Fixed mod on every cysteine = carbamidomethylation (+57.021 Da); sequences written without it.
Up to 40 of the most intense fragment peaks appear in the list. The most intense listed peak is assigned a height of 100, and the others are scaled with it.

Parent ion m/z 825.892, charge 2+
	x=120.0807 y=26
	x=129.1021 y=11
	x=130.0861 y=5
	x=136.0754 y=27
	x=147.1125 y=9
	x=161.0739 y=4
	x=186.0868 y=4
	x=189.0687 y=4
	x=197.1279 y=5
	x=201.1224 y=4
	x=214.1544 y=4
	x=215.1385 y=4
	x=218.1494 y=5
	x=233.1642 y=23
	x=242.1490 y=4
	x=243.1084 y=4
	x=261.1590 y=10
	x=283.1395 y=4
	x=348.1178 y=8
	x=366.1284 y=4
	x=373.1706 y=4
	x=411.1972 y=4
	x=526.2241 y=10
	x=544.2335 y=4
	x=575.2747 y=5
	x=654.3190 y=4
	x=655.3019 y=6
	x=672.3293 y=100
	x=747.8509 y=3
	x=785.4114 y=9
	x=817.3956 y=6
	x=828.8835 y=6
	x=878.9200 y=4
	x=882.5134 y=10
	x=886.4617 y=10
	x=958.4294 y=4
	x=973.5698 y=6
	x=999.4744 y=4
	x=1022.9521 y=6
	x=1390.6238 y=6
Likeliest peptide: FLSN[Deamidated]GNMTIPGQQDK
Chance of being right: 75%
Could also be: FLSNGN[Deamidated]MTIPGQQDK - 10%
These differ only in where the modification sits.
Species: Sparus aurata
Neutral mass: 1649.769 Da
Marked peaks (first sequence): 120.08: imm. F, 129.10: y1-H2O, 130.09: y1-NH3, 147.11: y1, 186.09: internal GQ, 197.13: internal TI-H2O, 201.12: internal LS, 215.14: internal TI, 233.16: a2, 261.16: b2, 283.14: internal PGQ, 373.17: y3-NH3, 411.20: internal PGQQ, 526.22: internal PGQQD, 575.27: y5, 654.32: y6-H2O, 655.30: y6-NH3, 672.33: y6, 785.41: y7, 886.46: y8, 1390.62: y13

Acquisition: Sample from Sparus aurata. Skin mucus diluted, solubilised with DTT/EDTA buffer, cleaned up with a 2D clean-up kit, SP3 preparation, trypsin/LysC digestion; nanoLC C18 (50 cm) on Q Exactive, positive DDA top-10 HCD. Sample details: material: skin mucus; treatment: hypoxia. Digestion enzyme: trypsin. Acquired on Q Exactive.